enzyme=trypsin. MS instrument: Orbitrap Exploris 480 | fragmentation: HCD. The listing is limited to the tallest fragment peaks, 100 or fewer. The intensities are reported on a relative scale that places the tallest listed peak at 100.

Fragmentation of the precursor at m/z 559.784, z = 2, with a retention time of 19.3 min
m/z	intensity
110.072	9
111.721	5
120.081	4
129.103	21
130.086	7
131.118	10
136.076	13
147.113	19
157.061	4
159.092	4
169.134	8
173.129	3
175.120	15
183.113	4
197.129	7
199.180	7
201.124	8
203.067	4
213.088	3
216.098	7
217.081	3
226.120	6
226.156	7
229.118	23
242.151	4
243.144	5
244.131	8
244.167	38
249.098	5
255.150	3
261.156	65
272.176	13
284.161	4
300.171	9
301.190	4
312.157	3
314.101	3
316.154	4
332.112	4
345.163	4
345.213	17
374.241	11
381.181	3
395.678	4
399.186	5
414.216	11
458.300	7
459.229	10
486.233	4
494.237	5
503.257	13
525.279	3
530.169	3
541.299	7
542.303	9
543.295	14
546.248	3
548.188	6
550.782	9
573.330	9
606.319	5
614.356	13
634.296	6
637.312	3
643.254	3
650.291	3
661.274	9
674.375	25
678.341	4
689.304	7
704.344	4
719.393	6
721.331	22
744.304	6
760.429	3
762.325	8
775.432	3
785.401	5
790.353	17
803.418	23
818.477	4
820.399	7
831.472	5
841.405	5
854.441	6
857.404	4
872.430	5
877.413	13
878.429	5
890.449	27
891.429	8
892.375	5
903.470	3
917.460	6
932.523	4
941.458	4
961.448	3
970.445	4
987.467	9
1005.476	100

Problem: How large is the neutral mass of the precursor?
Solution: Computed: 1117.553 Da. Method: (m/z − 1.00728) × 2.

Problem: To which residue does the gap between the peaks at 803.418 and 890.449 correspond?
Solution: The separation is 87.031, consistent with serine (S) at residue mass 87.032.

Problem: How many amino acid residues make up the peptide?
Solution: 10 residues in total.

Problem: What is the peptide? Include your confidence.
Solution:
#1 LN(deam)SETDITPK: 0.99

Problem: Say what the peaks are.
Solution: 147.11 = y1; 244.17 = y2; 345.21 = y3; 458.30 = y4; 573.33 = y5; 674.38 = y6; 803.42 = y7; 890.45 = y8; 1005.48 = y9; 229.12 = b2; 316.15 = b3; 546.25 = b5; 661.27 = b6; 129.10 = y1-H2O; 130.09 = y1-NH3; 226.16 = y2-H2O; 785.40 = y7-H2O; 872.43 = y8-H2O; 987.47 = y9-H2O; 494.24 = y9-H2O²⁺; 643.25 = b6-H2O; 857.40 = b8-H2O; 201.12 = a2; 550.78 = precursor-H2O²⁺; 314.10 = internal-N(deam)SE-H2O; 332.11 = internal-N(deam)SE

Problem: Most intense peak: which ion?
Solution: You are looking at y9 at m/z 1005.476, which corresponds to the last 9 residues (NSETDITPK), charge 1+.

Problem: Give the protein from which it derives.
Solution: Myoferlin (Myof, Q69ZN7), residues 1225 to 1234.